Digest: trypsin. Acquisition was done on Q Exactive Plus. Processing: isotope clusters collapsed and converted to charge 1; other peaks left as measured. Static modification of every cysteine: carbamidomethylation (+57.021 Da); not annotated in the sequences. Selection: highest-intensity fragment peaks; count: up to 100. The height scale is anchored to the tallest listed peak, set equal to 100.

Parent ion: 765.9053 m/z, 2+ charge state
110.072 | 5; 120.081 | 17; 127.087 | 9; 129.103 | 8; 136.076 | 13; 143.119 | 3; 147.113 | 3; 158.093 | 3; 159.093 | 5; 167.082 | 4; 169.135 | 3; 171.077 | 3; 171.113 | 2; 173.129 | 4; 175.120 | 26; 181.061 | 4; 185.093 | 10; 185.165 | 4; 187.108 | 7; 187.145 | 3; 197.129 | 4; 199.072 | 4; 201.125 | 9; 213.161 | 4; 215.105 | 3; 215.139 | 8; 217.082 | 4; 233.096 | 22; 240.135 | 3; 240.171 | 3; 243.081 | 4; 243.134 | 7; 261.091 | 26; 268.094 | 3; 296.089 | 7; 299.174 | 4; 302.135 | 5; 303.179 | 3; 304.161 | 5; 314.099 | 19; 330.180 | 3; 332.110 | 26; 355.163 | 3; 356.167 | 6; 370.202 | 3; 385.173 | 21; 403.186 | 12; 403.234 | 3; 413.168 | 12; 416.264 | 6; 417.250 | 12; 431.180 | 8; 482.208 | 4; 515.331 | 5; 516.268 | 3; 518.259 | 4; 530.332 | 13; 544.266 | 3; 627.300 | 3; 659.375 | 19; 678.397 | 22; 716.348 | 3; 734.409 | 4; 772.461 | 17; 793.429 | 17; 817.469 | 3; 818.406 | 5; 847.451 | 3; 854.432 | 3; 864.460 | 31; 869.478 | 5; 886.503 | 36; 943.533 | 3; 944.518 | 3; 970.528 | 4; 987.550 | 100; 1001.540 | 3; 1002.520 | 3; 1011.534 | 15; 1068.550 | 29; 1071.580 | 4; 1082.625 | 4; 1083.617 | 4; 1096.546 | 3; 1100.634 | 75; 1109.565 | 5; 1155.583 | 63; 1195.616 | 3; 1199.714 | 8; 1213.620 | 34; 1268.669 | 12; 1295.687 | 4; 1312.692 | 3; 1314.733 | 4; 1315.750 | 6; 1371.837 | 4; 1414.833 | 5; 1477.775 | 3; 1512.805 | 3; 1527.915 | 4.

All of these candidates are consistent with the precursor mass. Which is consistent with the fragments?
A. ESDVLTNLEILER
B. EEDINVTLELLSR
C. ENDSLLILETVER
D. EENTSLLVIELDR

Answer: A

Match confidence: very likely
Runners-up: ESDVLTNLELLER [long shot]
Annotation under the best match: y1+ = 175.120, y2+ = 304.161, y3+ = 417.250, y4+ = 530.332, y5+ = 659.375, y6+ = 772.461, y7+ = 886.503, y8+ = 987.550, y9+ = 1100.634, y10+ = 1199.714, y11+ = 1314.733, b2+ = 217.082, b3+ = 332.110, b4+ = 431.180, b5+ = 544.266, y1-NH3+ = 158.093, y7-NH3+ = 869.478, y8-NH3+ = 970.528, y9-H2O+ = 1082.625, y9-NH3+ = 1083.617, b2-H2O+ = 199.072, b3-H2O+ = 314.099, b4-H2O+ = 413.168, b6-H2O+ = 627.300, b8-H2O+ = 854.432, b10-H2O+ = 1096.546, a4+ = 403.186, a5+ = 516.268, internal VL-CO = 185.165, internal DV-CO = 187.108, internal LT-CO = 187.145, internal LT-H2O = 197.129, internal VL = 213.161, internal DV = 215.105, internal LT = 215.139, internal LE = 243.134, internal SDV = 302.135